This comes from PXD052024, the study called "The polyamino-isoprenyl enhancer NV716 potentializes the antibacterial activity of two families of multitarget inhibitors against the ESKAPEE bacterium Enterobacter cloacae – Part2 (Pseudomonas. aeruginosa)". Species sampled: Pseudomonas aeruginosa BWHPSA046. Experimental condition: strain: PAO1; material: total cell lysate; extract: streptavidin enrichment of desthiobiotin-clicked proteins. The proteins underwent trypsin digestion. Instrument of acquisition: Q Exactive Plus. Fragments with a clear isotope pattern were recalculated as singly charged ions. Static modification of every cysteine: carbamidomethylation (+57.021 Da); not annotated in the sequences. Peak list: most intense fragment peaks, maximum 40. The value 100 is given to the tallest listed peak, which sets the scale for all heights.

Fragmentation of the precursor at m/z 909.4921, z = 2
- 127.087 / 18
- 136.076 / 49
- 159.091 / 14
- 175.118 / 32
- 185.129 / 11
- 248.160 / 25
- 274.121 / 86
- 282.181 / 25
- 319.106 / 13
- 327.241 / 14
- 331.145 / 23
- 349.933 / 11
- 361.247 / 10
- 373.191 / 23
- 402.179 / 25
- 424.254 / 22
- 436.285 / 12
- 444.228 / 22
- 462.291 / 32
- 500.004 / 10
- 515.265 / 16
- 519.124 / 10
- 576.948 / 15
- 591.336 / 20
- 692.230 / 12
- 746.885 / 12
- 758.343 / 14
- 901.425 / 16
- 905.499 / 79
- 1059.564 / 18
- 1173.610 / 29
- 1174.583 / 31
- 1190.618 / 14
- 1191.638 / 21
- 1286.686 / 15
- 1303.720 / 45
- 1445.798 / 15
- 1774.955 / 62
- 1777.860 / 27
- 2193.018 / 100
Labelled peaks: 185.129 int. AL | 248.160 y2 | 274.121 b2 | 331.145 int. CVA | 361.247 y3 | 373.191 b3 | 402.179 int. CVAA | 444.228 b4 | 462.291 y4 | 515.265 b5 | 591.336 y5 | 905.499 y8 | 1059.564 y9-NH3 | 1173.610 y10-NH3 | 1286.686 y11-NH3 | 1303.720 y11 | 1445.798 y13
Likeliest peptide: ICVAALNK(+43.01)SNLETITK [0.90]
PTMs: carbamylation on K8
Chemical formula: C77H136N22O26S
Calculated mass: 1816.9717 Da
Matched intensity: 47%
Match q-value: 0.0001
Stretches of unproven order: I1-C2, L6-K8, S9-L11, T15-K16